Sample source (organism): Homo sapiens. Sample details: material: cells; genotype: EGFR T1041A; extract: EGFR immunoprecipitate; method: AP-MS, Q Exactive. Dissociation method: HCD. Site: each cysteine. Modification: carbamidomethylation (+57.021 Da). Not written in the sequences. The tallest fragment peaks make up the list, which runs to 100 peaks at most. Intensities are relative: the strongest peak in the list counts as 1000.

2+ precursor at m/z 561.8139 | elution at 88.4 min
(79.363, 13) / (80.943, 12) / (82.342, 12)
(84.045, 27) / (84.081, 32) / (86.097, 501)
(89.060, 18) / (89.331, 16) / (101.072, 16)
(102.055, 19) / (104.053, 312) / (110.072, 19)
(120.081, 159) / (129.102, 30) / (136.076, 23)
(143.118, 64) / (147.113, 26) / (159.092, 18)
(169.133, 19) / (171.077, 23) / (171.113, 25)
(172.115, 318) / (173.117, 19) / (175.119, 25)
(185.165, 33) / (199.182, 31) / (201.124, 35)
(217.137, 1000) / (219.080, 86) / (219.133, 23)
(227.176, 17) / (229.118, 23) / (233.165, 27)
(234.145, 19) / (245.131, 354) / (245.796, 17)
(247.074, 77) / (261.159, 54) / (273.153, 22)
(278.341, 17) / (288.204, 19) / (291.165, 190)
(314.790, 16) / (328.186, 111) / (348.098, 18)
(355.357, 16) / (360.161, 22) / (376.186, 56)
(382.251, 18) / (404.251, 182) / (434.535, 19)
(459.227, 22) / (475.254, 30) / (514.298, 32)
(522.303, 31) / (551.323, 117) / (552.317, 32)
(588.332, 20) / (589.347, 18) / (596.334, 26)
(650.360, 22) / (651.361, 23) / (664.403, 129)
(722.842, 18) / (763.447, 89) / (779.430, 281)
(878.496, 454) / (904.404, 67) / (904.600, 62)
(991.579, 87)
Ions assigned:
- 84.081: imm. K-NH3
- 86.097: imm. L/I
- 104.053: imm. M
- 120.081: imm. F
- 129.102: y1-H2O
- 143.118: int. LG-CO
- 147.113: y1
- 171.113: int. LG
- 201.124: int. DI-CO
- 217.137: a2
- 229.118: int. DI
- 233.165: int. IF-CO
- 234.145: y2
- 245.131: b2
- 261.159: int. IF
- 273.153: y3-H2O
- 291.165: y3
- 328.186: int. LVD
- 376.186: int. DIF
- 404.251: y4
- 459.227: b4
- 475.254: int. VDIF
- 551.323: y5
- 664.403: y6
- 779.430: y7
- 878.496: y8
- 991.579: y9
Best match: MLVDIFLGSK
Match confidence: firm, 99%
PTMs: none; Formula: C52H87N11O14S; Calculated monoisotopic mass: 1121.6155 Da; Precursor error: -2.0 ppm; Residues the ladder does not order: none
Likely also present: DMILQFISR/2 at m/z 561.80, with y1 175.119, b2 247.074, b3 360.161, y4 522.303, y5 650.360, y6 763.447